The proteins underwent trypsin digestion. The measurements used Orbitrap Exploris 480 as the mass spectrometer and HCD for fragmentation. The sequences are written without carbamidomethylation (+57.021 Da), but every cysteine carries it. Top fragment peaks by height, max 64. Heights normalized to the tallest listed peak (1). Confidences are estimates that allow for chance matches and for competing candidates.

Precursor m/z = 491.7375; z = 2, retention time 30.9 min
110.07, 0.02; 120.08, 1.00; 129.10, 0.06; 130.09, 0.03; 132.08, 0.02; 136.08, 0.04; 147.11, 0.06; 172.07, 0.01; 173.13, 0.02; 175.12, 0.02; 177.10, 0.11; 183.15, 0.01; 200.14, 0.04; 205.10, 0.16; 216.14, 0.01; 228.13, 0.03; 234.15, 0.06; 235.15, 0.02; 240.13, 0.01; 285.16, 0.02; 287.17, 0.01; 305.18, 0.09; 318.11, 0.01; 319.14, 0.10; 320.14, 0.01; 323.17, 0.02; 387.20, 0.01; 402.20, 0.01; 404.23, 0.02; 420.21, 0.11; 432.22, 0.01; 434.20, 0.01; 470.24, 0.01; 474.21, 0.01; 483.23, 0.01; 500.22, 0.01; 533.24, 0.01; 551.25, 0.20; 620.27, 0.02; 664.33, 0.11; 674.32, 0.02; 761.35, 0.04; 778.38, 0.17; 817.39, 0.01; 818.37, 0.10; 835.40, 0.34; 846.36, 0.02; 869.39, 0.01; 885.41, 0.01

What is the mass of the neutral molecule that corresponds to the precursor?
981.460 Da = 2 × (m/z − 1.00728).

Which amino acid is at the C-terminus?
Lysine (K)

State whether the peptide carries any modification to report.
No, none to report.

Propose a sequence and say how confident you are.
FGNLMDASK
Probability: 0.99

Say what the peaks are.
ion	m/z
imm. F	120.08
y1-H2O+	129.10
y1-NH3+	130.09
y1+	147.11
int GN	172.07
a2+	177.10
int NL-CO	200.14
b2+	205.10
y2-H2O+	216.14
int NL	228.13
y2+	234.15
int GNL	285.16
y3-H2O+	287.17
y3+	305.18
int MDA	318.11
b3+	319.14
y4-H2O+	402.20
a4+	404.23
y4+	420.21
b4+	432.22
prec-NH3++	483.23
y5-H2O+	533.24
y5+	551.25
y6+	664.33
y7-NH3+	761.35
y7+	778.38
y8-H2O+	817.39
y8-NH3+	818.37
y8+	835.40

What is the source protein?
Phosphoglucomutase-1 (Pgm1, Q9D0F9), residues 362 to 370.

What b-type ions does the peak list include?
b2, b3 and b4.